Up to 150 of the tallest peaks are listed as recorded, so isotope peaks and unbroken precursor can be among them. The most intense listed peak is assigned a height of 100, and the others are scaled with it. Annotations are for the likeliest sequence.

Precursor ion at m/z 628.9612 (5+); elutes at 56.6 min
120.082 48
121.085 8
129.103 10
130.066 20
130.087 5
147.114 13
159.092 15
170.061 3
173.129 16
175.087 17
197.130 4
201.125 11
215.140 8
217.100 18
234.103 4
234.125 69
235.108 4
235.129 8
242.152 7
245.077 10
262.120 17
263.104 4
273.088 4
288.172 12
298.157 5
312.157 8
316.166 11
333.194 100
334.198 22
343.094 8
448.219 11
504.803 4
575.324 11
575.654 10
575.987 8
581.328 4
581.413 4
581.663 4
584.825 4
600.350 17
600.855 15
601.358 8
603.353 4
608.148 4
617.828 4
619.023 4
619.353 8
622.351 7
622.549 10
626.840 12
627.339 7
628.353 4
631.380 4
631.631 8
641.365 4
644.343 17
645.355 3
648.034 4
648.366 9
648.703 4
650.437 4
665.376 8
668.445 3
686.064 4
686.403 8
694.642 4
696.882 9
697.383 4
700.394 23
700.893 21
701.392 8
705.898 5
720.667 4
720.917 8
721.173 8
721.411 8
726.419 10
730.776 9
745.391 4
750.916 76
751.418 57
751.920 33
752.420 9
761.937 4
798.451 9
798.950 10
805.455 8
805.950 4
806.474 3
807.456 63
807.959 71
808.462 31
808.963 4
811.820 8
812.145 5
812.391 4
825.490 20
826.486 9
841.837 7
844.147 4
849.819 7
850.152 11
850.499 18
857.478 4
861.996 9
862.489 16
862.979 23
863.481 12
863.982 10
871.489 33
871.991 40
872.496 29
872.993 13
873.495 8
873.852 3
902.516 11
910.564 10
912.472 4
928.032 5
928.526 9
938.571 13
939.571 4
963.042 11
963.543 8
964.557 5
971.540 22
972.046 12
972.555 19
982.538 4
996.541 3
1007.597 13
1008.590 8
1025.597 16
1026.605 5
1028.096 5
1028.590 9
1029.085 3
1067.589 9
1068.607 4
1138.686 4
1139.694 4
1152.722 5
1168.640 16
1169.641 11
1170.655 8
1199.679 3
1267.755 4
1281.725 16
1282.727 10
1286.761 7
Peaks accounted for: 147.114 (y1), 333.194 (y2), 448.219 (y3), 644.343 (y5), 745.391 (y6), 750.916 (y13(2+)), 807.456 (y14(2+)), 581.328 (y15(3+)), 928.032 (y16(2+)), 619.023 (y16(3+)), 648.034 (y17(3+)), 1028.096 (y18(2+)), 262.120 (b2), 1199.679 (b10), 600.350 (b10(2+)), 971.540 (b17(2+)), 129.103 (y1-H2O), 130.087 (y1-NH3), 316.166 (y2-NH3), 798.451 (y14-H2O(2+)), 963.042 (y17-NH3(2+)), 1068.607 (y19-H2O(2+)), 862.489 (b15-H2O(2+)), 862.979 (b15-NH3(2+)), 234.125 (a2), 173.129 (int IS-CO), 197.130 (int PV), 201.125 (int IS), 215.140 (int LT), 235.108 (int FD-CO), 242.152 (int LQ), 245.077 (int DE), 263.104 (int FD), 312.157 (int PVD), 120.082 (immonium F), 159.092 (immonium W), 121.085 (immonium F 13C), 235.129 (a2 13C), 334.198 (y2 13C), 581.663 (y15(3+) 13C), 600.855 (b10(2+) 13C), 601.358 (b10(2+) 13C2), 619.353 (y16(3+) 13C), 648.366 (y17(3+) 13C), 648.703 (y17(3+) 13C2), 751.418 (y13(2+) 13C), 751.920 (y13(2+) 13C2), 752.420 (y13(2+) 13C3), 798.950 (y14-H2O(2+) 13C), 807.959 (y14(2+) 13C), 808.462 (y14(2+) 13C2), 808.963 (y14(2+) 13C3), 863.481 (b15-NH3(2+) 13C), 863.982 (b15-NH3(2+) 13C2), 928.526 (y16(2+) 13C), 963.543 (y17-NH3(2+) 13C), 972.046 (b17(2+) 13C), 972.555 (b17(2+) 13C2), 1028.590 (y18(2+) 13C), 1029.085 (y18(2+) 13C2)
Leading candidate: NFDEILRVVISLQLTAEKRVATPVDWK
Match probability: 99%
Calculated mass: 3139.7394 Da
Precursor mass error: +9.6 ppm
Share of listed intensity explained: 57%
From protein: Peroxiredoxin-6 (PRDX6, P30041)
Location: 156-182
Organism: Homo sapiens

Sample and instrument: The sample was prepared from Homo sapiens. Proteins were digested with trypsin. Note that fragmentation was by HCD.